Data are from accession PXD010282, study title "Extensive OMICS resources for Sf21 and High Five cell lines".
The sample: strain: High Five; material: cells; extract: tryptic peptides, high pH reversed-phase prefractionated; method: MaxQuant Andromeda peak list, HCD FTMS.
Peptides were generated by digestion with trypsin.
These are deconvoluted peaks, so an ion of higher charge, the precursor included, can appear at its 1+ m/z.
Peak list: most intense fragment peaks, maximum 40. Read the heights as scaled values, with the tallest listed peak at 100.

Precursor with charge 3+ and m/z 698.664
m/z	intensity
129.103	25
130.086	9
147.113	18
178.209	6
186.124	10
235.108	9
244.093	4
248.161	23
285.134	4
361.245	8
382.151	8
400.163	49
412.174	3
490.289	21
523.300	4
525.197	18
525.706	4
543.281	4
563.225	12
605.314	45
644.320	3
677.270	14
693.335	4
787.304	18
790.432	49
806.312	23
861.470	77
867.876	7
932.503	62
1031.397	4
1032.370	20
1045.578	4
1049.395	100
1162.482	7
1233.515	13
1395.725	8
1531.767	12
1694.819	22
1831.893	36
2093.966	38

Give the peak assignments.
147.113 -> y1+, 248.161 -> y2+, 361.245 -> y3+, 490.289 -> y4+, 605.314 -> y5+, 790.432 -> y7+, 861.470 -> y8+, 932.503 -> y9+, 1045.578 -> y10+, 523.300 -> y10++, 1531.767 -> y14+, 1694.819 -> y15+, 1831.893 -> y16+, 400.163 -> b3+, 563.225 -> b4+, 677.270 -> b5+, 806.312 -> b6+, 1049.395 -> b8+, 525.197 -> b8++, 1162.482 -> b9+, 1233.515 -> b10+, 129.103 -> y1-H2O+, 130.086 -> y1-NH3+, 382.151 -> b3-H2O+, 1031.397 -> b8-H2O+, 1032.370 -> b8-NH3+, 235.108 -> a2+, 2093.966 -> p+, 186.124 -> int GK, 244.093 -> int NE, 285.134 -> int FH

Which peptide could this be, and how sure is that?
  DFHYNEQDLAAGKN(+0.98)EITK, probability 98%

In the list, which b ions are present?
b3, b4, b5, b6, b8, b9 and b10.

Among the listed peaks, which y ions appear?
y1, y2, y3, y4, y5, y7, y8, y9, y10, y14, y15 and y16.